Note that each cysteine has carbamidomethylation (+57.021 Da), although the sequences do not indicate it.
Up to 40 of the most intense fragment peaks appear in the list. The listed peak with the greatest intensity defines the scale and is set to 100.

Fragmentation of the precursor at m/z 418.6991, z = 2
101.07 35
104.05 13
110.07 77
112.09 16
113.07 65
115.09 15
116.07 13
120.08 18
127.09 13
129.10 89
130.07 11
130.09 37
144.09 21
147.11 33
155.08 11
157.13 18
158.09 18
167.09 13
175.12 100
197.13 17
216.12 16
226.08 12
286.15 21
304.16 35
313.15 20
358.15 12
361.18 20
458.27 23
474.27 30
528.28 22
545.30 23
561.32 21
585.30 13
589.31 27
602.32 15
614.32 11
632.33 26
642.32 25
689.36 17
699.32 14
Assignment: M[+15.9949]SGQLER (almost certain)
Elemental formula: C32H57N11O13S
Monoisotopic mass: 835.3858 Da
Matched intensity: 32%
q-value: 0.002
Taxon: Homo sapiens
Order not fixed by the main ion series: Q4-L5
Annotated peaks:
101.07 35 Q immonium
104.05 13 M immonium
110.07 77 unknown
112.09 16 R-NH3 immonium
113.07 65 unknown
115.09 15 unknown
116.07 13 unknown
120.08 18 unknown
127.09 13 unknown
129.10 89 unknown
130.07 11 unknown
130.09 37 unknown
144.09 21 unknown
147.11 33 unknown
155.08 11 unknown
157.13 18 unknown
158.09 18 y1-NH3
167.09 13 unknown
175.12 100 y1
197.13 17 unknown
216.12 16 unknown
226.08 12 unknown
286.15 21 y2-H2O
304.16 35 y2
313.15 20 unknown
358.15 12 unknown
361.18 20 unknown
458.27 23 unknown
474.27 30 unknown
528.28 22 y4-NH3
545.30 23 y4
561.32 21 unknown
585.30 13 y5-NH3
589.31 27 unknown
602.32 15 y5
614.32 11 unknown
632.33 26 unknown
642.32 25 unknown
689.36 17 y6
699.32 14 unknown

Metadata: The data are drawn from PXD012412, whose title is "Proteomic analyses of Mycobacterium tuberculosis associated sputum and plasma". The study's record names Mycobacterium tuberculosis and Homo sapiens. Conditions of this sample: extract: FASP tryptic digest. Proteins were digested with trypsin. Precursors were fragmented using HCD; instrument: Q Exactive.